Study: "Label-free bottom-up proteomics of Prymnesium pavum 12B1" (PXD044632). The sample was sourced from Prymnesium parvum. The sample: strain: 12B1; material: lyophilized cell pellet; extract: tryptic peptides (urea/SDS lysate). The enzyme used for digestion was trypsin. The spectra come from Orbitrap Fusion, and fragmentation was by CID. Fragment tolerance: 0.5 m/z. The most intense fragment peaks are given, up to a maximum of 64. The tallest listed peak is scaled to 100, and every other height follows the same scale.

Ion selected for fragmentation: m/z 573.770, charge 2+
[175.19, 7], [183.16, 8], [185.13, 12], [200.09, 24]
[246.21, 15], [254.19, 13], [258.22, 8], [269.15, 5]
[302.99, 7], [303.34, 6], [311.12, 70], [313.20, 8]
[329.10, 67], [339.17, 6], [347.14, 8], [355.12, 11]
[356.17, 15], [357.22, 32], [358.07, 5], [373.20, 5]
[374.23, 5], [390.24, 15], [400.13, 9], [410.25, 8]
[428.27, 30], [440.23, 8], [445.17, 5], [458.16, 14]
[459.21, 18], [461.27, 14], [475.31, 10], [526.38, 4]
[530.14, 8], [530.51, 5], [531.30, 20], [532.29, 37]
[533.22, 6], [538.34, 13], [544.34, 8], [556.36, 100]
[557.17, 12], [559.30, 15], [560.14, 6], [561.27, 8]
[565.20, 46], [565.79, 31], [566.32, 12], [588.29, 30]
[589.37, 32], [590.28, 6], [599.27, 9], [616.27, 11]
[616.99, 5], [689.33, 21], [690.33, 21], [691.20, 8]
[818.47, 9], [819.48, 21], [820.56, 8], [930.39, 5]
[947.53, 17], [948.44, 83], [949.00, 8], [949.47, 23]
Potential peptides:
1. AQEETGPSTAR - secure
Modifications: none
Elemental formula: C45H75N15O20
Theoretical neutral mass: 1145.5313 Da
Share of listed intensity explained: 38%
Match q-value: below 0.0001
Organism: Prymnesium parvum
Order not fixed by the main ion series: P7-S8
Peak assignments:
[175.19, 7] (y1), [183.16, 8] (b2-NH3), [185.13, 12] (?), [200.09, 24] (b2)
[246.21, 15] (y2), [254.19, 13] (?), [258.22, 8] (?), [269.15, 5] (?)
[302.99, 7] (?), [303.34, 6] (?), [311.12, 70] (b3-H2O), [313.20, 8] (?)
[329.10, 67] (b3), [339.17, 6] (?), [347.14, 8] (y3), [355.12, 11] (?)
[356.17, 15] (?), [357.22, 32] (?), [358.07, 5] (?), [373.20, 5] (?)
[374.23, 5] (?), [390.24, 15] (?), [400.13, 9] (?), [410.25, 8] (?)
[428.27, 30] (?), [440.23, 8] (b4-H2O), [445.17, 5] (?), [458.16, 14] (b4)
[459.21, 18] (?), [461.27, 14] (?), [475.31, 10] (?), [526.38, 4] (?)
[530.14, 8] (?), [530.51, 5] (?), [531.30, 20] (y5), [532.29, 37] (?)
[533.22, 6] (?), [538.34, 13] (y10++), [544.34, 8] (?), [556.36, 100] (?)
[557.17, 12] (?), [559.30, 15] (b5), [560.14, 6] (b5 13C), [561.27, 8] (?)
[565.20, 46] (precursor-H2O++), [565.79, 31] (?), [566.32, 12] (?), [588.29, 30] (y6)
[589.37, 32] (?), [590.28, 6] (?), [599.27, 9] (b6-NH3), [616.27, 11] (b6)
[616.99, 5] (?), [689.33, 21] (y7), [690.33, 21] (?), [691.20, 8] (?)
[818.47, 9] (y8), [819.48, 21] (?), [820.56, 8] (?), [930.39, 5] (y9-NH3)
[947.53, 17] (y9), [948.44, 83] (?), [949.00, 8] (?), [949.47, 23] (?)